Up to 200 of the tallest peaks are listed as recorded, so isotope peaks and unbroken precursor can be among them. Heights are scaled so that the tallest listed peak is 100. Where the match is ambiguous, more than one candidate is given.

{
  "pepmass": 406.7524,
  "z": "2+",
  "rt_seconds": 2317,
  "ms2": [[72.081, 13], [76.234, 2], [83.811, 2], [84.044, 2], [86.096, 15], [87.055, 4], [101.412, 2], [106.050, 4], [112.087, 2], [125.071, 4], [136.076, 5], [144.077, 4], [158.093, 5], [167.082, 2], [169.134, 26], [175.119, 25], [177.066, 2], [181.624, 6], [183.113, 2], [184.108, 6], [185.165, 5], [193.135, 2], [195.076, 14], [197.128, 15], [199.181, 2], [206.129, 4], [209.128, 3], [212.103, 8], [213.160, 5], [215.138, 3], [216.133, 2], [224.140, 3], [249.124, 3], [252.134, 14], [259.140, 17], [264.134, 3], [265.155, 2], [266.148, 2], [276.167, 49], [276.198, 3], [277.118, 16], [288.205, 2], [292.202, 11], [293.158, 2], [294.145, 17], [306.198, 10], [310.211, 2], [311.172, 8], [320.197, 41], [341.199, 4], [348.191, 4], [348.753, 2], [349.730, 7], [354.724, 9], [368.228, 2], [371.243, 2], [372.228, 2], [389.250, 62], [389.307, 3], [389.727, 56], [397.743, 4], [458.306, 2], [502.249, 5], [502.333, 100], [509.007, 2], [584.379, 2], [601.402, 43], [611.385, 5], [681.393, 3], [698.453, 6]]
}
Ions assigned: 175.119 -> y1, 276.167 -> y2, 389.250 -> y3, 502.333 -> y4, 601.402 -> y5, 698.453 -> y6, 349.730 -> y6^2+, 212.103 -> b2, 311.172 -> b3, 158.093 -> y1-NH3, 259.140 -> y2-NH3, 371.243 -> y3-H2O, 372.228 -> y3-NH3, 584.379 -> y5-NH3, 292.202 -> y5-H2O^2+, 195.076 -> b2-NH3, 293.158 -> b3-H2O, 294.145 -> b3-NH3, 87.055 -> a1, 184.108 -> a2, 397.743 -> p-H2O^2+, 169.134 -> int(PV-CO), 185.165 -> int(VL-CO), 197.128 -> int(PV), 213.160 -> int(VL), 215.138 -> int(IT), 310.211 -> int(PVL), 72.081 -> immonium V, 86.096 -> immonium L/I, 112.087 -> immonium R-NH3
Leading candidate: NPVLITR
Confidence in the match: 0.99
Modifications: none; Chemical formula: C36H65N11O10; Error: -1.6 ppm; Intensity explained: 66%; Cleavages seen: 6 of 6; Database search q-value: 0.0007; Neutral mass: 811.490 Da

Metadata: organism=Arabidopsis thaliana. Digest: trypsin. Instrument = Orbitrap Fusion; fragmentation = HCD.